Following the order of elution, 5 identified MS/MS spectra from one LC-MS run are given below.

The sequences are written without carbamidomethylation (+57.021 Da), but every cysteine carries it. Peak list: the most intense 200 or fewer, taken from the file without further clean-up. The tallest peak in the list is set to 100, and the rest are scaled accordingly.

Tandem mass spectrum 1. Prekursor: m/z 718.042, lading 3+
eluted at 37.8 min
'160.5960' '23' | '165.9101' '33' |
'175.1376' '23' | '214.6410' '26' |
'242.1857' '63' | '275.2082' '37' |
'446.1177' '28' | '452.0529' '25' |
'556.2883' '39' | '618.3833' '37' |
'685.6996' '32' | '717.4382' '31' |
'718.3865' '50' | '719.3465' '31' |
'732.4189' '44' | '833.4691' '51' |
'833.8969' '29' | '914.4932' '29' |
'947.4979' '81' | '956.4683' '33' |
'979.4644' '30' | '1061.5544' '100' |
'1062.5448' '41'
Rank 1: LKNINM(ox)TM(ox)INNTNTELKK
Est. probability: 0.90
Alternative assignments: none
Mods: oxidation on M6 and oxidation on M8
Peak identities:
m/z 275.2082: y2
m/z 618.3833: y5
m/z 732.4189: y6
m/z 833.4691: y7
m/z 947.4979: y8
m/z 1061.5544: y9
m/z 242.1857: b2
m/z 833.8969: y14-NH3^2

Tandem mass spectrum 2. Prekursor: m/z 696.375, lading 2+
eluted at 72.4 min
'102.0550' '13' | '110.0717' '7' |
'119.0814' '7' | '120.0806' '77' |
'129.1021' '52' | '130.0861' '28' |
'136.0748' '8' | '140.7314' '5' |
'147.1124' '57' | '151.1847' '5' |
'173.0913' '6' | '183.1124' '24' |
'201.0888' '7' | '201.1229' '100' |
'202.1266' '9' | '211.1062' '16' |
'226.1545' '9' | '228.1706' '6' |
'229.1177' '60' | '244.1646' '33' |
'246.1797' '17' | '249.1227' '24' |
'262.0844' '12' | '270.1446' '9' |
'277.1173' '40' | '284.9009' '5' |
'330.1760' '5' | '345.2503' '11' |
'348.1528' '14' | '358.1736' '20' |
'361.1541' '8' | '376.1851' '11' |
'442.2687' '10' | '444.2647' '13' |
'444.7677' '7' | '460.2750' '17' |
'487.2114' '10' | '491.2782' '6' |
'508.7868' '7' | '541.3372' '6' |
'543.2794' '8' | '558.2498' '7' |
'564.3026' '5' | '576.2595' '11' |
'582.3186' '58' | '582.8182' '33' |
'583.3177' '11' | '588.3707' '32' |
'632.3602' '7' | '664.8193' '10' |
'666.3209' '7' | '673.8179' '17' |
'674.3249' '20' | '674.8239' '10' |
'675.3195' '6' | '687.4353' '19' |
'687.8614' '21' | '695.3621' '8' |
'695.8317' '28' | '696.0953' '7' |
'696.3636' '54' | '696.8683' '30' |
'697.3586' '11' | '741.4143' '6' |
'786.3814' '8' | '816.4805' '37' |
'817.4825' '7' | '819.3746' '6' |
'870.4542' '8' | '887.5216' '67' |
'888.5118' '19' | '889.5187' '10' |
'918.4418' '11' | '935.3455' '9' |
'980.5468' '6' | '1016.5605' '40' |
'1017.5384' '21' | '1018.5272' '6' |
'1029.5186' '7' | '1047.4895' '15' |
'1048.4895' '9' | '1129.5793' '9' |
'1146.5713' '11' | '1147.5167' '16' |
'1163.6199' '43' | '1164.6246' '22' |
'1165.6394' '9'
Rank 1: EVFEAEVKDVVK
Est. probability: 0.99
Alternative assignments: none
Mods: none
Peak identities:
m/z 147.1124: y1
m/z 246.1797: y2
m/z 345.2503: y3
m/z 460.2750: y4
m/z 588.3707: y5
m/z 687.4353: y6
m/z 816.4805: y7
m/z 887.5216: y8
m/z 444.2647: y8^2
m/z 1016.5605: y9
m/z 508.7868: y9^2
m/z 1163.6199: y10
m/z 582.3186: y10^2
m/z 229.1177: b2
m/z 376.1851: b3
m/z 576.2595: b5
m/z 1047.4895: b9
m/z 1146.5713: b10
m/z 129.1021: y1-H2O
m/z 130.0861: y1-NH3
m/z 228.1706: y2-H2O
m/z 442.2687: y4-H2O
m/z 211.1062: b2-H2O
m/z 358.1736: b3-H2O
m/z 487.2114: b4-H2O
m/z 558.2498: b5-H2O
m/z 786.3814: b7-H2O
m/z 102.0550: a1
m/z 201.1229: a2
m/z 687.8614: precursor-NH3^2
m/z 249.1227: int FE-CO
m/z 277.1173: int FE
m/z 348.1528: int FEA
m/z 120.0806: F immonium
m/z 202.1266: a2 iso1
m/z 444.7677: y8^2 iso1
m/z 582.8182: y10^2 iso1
m/z 583.3177: y10^2 iso2
m/z 817.4825: y7 iso1
m/z 1048.4895: b9 iso1
m/z 1164.6246: y10 iso1

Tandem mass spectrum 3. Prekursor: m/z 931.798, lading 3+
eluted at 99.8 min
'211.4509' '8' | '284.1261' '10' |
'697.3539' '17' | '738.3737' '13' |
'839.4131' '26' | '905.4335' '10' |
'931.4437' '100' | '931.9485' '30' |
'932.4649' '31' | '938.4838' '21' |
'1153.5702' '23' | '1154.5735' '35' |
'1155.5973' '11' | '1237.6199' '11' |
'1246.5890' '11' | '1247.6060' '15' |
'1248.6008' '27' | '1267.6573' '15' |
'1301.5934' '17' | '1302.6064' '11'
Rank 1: VFIQKDRYDEVVSEM(ox)VTYAESLR
Est. probability: 0.90
Alternative assignments: none
Mods: oxidation on M15
Peak identities:
m/z 738.3737: y6
m/z 839.4131: y7
m/z 938.4838: y8
m/z 1301.5934: y11
m/z 697.3539: b11^2
m/z 1302.6064: y11 iso1

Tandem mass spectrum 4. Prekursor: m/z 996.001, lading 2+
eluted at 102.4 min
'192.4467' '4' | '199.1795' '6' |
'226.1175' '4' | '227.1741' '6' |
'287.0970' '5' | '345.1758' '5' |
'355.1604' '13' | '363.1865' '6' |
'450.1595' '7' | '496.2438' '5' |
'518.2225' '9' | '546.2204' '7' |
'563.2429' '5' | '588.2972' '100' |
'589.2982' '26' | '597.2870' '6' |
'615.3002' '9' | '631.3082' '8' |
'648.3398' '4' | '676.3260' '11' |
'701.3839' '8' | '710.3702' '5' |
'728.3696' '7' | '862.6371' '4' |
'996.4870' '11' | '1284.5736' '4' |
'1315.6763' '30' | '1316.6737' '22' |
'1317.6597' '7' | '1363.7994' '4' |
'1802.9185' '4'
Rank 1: LLDGNYPDTTSLIPQESK
Est. probability: 0.90
Alternative assignments: none
Mods: none
Peak identities:
m/z 363.1865: y3
m/z 588.2972: y5
m/z 701.3839: y6
m/z 1315.6763: y12
m/z 227.1741: b2
m/z 676.3260: b6
m/z 345.1758: y3-H2O
m/z 496.2438: b5-NH3
m/z 199.1795: a2
m/z 226.1175: int PQ
m/z 287.0970: int DGN
m/z 355.1604: int PQE
m/z 450.1595: int DGNY
m/z 615.3002: int PDTTSL
m/z 589.2982: y5 iso1
m/z 1316.6737: y12 iso1

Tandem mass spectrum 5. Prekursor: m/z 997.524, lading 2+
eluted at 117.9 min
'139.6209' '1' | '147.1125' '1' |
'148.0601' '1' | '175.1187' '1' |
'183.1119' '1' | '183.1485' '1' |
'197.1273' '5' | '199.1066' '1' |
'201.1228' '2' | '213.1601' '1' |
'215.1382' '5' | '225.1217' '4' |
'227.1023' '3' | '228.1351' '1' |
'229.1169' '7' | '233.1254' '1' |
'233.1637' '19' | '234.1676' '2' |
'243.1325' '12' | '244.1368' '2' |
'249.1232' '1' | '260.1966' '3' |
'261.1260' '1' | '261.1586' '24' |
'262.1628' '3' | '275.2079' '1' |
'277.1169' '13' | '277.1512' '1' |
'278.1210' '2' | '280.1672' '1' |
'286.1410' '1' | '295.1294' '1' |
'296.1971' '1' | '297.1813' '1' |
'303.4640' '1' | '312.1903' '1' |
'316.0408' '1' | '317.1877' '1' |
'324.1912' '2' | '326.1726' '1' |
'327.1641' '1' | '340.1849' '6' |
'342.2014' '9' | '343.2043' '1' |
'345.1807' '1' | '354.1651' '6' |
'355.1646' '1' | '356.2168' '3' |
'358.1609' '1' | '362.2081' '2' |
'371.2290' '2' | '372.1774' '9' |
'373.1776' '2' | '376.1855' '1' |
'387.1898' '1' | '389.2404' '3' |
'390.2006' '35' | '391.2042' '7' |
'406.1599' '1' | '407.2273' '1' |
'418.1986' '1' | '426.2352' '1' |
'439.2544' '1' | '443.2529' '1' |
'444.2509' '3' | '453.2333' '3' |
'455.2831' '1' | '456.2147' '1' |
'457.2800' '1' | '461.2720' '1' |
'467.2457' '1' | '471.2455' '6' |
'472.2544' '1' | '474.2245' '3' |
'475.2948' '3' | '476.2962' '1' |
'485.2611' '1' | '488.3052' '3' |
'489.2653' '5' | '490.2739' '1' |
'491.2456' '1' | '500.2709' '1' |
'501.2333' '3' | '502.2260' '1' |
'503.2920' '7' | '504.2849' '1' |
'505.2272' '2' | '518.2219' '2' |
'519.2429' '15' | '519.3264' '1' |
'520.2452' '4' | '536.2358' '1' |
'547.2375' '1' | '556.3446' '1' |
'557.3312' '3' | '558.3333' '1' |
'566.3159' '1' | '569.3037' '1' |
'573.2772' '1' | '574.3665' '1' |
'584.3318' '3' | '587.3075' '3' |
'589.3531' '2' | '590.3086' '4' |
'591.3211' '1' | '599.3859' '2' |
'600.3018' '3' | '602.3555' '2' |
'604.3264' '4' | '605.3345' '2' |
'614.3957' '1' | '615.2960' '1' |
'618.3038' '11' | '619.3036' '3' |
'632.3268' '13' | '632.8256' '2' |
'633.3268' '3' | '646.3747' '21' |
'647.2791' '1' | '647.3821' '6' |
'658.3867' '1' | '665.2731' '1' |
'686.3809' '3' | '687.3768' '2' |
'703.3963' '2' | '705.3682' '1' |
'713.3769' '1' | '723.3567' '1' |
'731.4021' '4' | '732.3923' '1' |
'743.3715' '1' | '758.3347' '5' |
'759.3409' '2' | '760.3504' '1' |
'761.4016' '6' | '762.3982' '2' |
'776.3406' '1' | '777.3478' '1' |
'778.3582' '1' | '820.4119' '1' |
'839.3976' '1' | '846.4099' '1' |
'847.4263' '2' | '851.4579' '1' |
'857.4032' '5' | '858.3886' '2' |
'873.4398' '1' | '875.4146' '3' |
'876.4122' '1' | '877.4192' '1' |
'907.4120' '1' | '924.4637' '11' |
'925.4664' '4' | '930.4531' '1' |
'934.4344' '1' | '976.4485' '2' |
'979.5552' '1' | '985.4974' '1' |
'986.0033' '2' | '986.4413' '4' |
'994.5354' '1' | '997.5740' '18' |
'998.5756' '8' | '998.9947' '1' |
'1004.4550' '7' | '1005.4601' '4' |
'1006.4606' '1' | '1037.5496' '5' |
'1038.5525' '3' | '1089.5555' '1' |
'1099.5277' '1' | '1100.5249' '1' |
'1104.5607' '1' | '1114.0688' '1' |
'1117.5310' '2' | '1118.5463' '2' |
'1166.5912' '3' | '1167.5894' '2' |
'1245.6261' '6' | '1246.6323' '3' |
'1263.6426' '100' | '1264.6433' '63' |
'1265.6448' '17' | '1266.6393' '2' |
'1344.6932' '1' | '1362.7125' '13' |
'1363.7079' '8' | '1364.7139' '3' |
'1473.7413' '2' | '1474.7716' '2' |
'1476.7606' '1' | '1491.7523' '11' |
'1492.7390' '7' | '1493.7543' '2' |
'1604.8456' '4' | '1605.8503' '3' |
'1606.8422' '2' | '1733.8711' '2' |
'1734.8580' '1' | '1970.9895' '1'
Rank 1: LFEIEVPEIYDGTVELK
Est. probability: 0.99
Alternative assignments: none
Mods: none
Peak identities:
m/z 147.1125: y1
m/z 260.1966: y2
m/z 389.2404: y3
m/z 488.3052: y4
m/z 589.3531: y5
m/z 646.3747: y6
m/z 761.4016: y7
m/z 924.4637: y8
m/z 1037.5496: y9
m/z 1166.5912: y10
m/z 1263.6426: y11
m/z 1362.7125: y12
m/z 1491.7523: y13
m/z 1604.8456: y14
m/z 1733.8711: y15
m/z 261.1586: b2
m/z 390.2006: b3
m/z 632.3268: b5
m/z 731.4021: b6
m/z 371.2290: y3-H2O
m/z 1245.6261: y11-H2O
m/z 1344.6932: y12-H2O
m/z 1473.7413: y13-H2O
m/z 233.1637: a2
m/z 362.2081: a3
m/z 703.3963: a6
m/z 183.1119: int TV-H2O
m/z 197.1273: int VP
m/z 199.1066: int PE-CO
m/z 201.1228: int TV
m/z 215.1382: int EI-CO
m/z 225.1217: int EI-H2O
m/z 227.1023: int PE
m/z 229.1169: int EV
m/z 243.1325: int EI
m/z 249.1232: int FE-CO
m/z 277.1169: int FE
m/z 277.1512: int IY
m/z 324.1912: int IEV-H2O
m/z 326.1726: int EVP
m/z 340.1849: int PEI
m/z 342.2014: int IEV
m/z 354.1651: int EIE-H2O
m/z 372.1774: int EIE
m/z 439.2544: int IEVP
m/z 471.2455: int EIEV
m/z 519.2429: int FEIE
m/z 234.1676: a2 iso1
m/z 244.1368: int EI iso1
m/z 262.1628: b2 iso1
m/z 278.1210: int FE iso1
m/z 343.2043: int IEV iso1
m/z 373.1776: int EIE iso1
m/z 391.2042: b3 iso1
m/z 520.2452: int FEIE iso1
m/z 633.3268: b5 iso1
m/z 647.3821: y6 iso1
m/z 762.3982: y7 iso1
m/z 925.4664: y8 iso1
m/z 1038.5525: y9 iso1
m/z 1167.5894: y10 iso1
m/z 1246.6323: y11-H2O iso1
m/z 1264.6433: y11 iso1
m/z 1265.6448: y11 iso2
m/z 1266.6393: y11 iso3
m/z 1363.7079: y12 iso1
m/z 1364.7139: y12 iso2
m/z 1605.8503: y14 iso1
m/z 1606.8422: y14 iso2

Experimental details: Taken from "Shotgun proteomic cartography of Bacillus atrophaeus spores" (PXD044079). Origin (species): Bacillus atrophaeus ATCC 9372. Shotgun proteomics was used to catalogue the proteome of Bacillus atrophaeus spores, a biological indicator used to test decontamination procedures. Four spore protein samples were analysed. Conditions of this sample: strain: ATCC 9372; material: spores; extract: SDS-PAGE single band, trypsin digest. Enzyme used for proteolysis: trypsin. Measured on Q Exactive HF.